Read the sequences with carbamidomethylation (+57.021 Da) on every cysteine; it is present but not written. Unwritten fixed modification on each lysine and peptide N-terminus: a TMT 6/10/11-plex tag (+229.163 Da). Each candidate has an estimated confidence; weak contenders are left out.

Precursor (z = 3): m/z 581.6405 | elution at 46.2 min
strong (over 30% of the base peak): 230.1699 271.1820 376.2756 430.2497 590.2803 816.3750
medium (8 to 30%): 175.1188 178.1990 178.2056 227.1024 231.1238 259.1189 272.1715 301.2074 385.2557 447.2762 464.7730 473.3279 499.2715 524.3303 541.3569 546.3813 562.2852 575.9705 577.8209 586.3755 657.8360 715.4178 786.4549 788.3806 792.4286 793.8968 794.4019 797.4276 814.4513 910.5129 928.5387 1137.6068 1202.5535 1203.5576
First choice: AECPELSADLRPR, 0.99
Precursor mass error: +0.7 ppm
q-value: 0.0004
Protein: Alpha-tocopherol transfer protein (Ttpa, Q8BWP5)
Residues: 78-90
Species: Mus musculus
Measured neutral mass: 1741.900 Da
Order not shown by the fragments: P4-E5, S7-D9, L10-R11
Labelled peaks: [(175.1188, "y1 +R"), (272.1715, "y2 +P"), (541.3569, "y4 +LR"), (271.1820, "y4 2+"), (814.4513, "y7 +SAD"), (301.2074, "b1 +A"), (430.2497, "b2 +E"), (590.2803, "b3 +C"), (816.3750, "b5 +PE"), (1202.5535, "b9"), (524.3303, "y4-NH3"), (797.4276, "y7-NH3"), (910.5129, "y8-NH3"), (562.2852, "a3"), (788.3806, "a5"), (227.1024, "internal PE"), (230.1699, "cleaved tag")]

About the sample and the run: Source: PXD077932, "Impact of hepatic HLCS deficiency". Species: Mus musculus. The sample: run type: fraction series; material: liver; genotype: Hlcs floxed; time: 24 h fasted; tmt mix: eGFP-injected control and iCre-injected Hlcs liver knockout; fraction: 23. Protease used: trypsin. Fragment spectra were generated by HCD and measured on Orbitrap Fusion Lumos.